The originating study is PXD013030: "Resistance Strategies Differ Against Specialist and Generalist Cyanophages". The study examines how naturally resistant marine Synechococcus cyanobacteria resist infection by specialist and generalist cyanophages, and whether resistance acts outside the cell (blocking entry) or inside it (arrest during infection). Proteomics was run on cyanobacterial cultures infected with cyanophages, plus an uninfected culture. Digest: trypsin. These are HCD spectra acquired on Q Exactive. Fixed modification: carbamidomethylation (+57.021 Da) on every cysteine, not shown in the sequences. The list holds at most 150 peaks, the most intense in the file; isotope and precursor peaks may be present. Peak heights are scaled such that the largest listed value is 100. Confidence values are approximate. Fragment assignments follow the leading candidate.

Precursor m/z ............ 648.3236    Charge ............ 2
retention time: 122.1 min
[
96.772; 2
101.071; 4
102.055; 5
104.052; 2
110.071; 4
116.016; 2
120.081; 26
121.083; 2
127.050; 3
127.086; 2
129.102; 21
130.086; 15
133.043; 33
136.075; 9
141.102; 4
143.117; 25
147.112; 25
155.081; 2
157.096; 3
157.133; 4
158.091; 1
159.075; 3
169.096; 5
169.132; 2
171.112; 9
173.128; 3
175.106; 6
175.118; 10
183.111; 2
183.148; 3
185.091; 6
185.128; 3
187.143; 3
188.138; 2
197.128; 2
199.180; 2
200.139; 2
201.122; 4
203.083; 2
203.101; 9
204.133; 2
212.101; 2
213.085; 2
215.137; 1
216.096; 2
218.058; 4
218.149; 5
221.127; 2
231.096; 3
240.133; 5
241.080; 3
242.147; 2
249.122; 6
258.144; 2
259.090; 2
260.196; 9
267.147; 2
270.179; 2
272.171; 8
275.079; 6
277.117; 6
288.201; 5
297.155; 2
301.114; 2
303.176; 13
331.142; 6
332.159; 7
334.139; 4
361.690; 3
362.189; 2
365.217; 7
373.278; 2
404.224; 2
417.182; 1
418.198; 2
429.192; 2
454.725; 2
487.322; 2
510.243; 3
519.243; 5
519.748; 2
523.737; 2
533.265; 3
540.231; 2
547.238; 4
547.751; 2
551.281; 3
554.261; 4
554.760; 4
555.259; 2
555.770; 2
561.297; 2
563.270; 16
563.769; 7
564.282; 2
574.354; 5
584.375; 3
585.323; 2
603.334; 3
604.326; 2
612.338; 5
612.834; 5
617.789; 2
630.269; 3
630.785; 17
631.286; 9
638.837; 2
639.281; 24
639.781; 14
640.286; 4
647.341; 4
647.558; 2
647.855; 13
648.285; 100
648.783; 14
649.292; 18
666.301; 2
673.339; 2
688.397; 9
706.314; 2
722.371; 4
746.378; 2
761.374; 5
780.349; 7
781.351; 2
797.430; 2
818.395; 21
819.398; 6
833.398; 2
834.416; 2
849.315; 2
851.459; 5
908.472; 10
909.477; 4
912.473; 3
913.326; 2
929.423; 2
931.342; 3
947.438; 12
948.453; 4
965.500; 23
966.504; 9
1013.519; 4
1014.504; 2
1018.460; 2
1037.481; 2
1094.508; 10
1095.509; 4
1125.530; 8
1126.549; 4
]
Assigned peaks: y1 = 147.11, y2 = 260.20, y3 = 373.28, y4 = 487.32, y5 = 574.35, y6 = 688.40, y7 = 851.46, y8 = 908.47, y9 = 965.50, y10 = 1125.53, y10 2+ = 563.27, b2 = 171.11, b3 = 331.14, y1-H2O = 129.10, y1-NH3 = 130.09, y10-H2O 2+ = 554.26, y10-NH3 2+ = 554.76, a2 = 143.12, internal CGG = 275.08, immonium C(cam) = 133.04, immonium Y = 136.08, y10-NH3 2+ 13C = 555.26, y10 2+ 13C = 563.77, y8 13C = 909.48, y9 13C = 966.50
Candidate sequences:
  GLCGGYNSNIIK (99%)
Monoisotopic mass: 1294.6340 Da
Intensity explained: 29%
Neutral mass: 1294.633 Da
Residues whose order the peaks leave open: G1-L2